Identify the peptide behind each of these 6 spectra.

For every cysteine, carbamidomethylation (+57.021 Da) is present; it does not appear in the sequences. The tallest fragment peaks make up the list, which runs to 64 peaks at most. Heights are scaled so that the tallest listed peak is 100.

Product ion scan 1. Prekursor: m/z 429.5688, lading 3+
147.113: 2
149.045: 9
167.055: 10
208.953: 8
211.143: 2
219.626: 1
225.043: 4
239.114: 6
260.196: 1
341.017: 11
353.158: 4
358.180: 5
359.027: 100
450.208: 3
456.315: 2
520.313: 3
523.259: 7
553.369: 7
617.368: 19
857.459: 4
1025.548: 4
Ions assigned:
  147.11 y1
  260.20 y2
  520.31 y4
  617.37 y5
  239.11 b2
  353.16 b3
  523.26 b5
  456.32 y4-64
  553.37 y5-64
Best hit: THNIGFPLM(ox)IK [99%]

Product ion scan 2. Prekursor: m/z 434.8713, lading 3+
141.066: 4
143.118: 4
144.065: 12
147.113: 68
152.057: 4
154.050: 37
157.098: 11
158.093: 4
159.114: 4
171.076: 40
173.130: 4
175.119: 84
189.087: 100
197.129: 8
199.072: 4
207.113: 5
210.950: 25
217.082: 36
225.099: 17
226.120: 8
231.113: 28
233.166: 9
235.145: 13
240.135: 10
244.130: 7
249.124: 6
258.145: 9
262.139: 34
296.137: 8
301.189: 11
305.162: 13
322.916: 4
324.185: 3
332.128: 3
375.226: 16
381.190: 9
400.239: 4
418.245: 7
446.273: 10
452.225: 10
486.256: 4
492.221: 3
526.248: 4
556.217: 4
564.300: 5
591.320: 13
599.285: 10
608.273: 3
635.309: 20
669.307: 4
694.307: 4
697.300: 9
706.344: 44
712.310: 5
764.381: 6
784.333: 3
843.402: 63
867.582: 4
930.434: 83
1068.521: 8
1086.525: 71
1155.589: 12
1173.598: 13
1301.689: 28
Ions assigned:
  147.11 y1
  262.14 y2
  375.23 y3
  635.31 y5
  706.34 y6
  843.40 y7
  930.43 y8
  1086.53 y10
  217.08 b2
  244.13 y2-18
  486.26 y4-18
  1068.52 y10-18
  599.29 y11-18^2+
  199.07 b2-18
  189.09 a2
  157.10 int(GV)
  225.10 int(SH)
  296.14 int(SHA)
  332.13 int(AME)
  381.19 int(GVSH)
Best hit: SEGVSHAMELDK [99%]

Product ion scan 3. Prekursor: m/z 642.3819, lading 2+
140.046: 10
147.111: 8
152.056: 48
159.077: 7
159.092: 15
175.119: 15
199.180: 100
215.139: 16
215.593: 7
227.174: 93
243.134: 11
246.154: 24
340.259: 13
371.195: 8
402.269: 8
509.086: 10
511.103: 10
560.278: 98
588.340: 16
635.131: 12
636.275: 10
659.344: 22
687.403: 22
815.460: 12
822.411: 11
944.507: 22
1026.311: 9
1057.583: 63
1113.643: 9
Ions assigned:
  147.11 y1
  402.27 y4
  588.34 y6
  687.40 y7
  815.46 y8
  944.51 y9
  1057.58 y10
  227.17 b2
  340.26 b3
  199.18 a2
  215.14 int(LE-28)
  243.13 int(LE)
Best hit: LLLEQVDAAALK [99%]

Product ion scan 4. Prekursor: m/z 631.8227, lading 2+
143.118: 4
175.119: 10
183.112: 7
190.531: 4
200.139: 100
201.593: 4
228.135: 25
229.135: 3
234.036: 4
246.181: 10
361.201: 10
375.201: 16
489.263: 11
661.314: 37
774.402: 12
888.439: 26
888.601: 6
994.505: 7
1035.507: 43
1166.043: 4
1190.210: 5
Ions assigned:
  246.18 y2
  489.26 y4
  661.31 y6
  774.40 y7
  888.44 y8
  1035.51 y9
  228.14 b2
  375.20 b3
  200.14 a2
Best hit: NLFNLGDQDVK [99%]

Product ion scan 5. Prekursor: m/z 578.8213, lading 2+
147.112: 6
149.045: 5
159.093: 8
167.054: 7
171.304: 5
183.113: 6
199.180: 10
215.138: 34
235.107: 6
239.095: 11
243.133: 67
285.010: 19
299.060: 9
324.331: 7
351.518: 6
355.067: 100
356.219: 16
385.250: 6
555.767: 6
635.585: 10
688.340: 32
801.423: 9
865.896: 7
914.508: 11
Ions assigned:
  147.11 y1
  688.34 y6
  801.42 y7
  914.51 y8
  243.13 b2
  356.22 b3
  215.14 a2
Best hit: LELIEAFGHK [90%]

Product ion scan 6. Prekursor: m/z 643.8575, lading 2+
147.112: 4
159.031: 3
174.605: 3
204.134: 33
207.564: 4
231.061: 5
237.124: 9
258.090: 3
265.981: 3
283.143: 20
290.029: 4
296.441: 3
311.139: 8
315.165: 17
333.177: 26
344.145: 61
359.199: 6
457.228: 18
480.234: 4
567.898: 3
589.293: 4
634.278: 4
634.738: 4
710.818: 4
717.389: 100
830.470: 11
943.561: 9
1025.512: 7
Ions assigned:
  147.11 y1
  830.47 y6
  943.56 y7
  344.15 b3
  457.23 b4
  231.06 int(DD)
  283.14 int(YF-28)
  311.14 int(YF)
Best hit: LDDLFLYFIK [90%]

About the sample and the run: Sampled organism(s): Caenorhabditis elegans. Proteolysis: trypsin. Which instrument? Q Exactive. These are deconvoluted peaks, so an ion of higher charge, the precursor included, can appear at its 1+ m/z.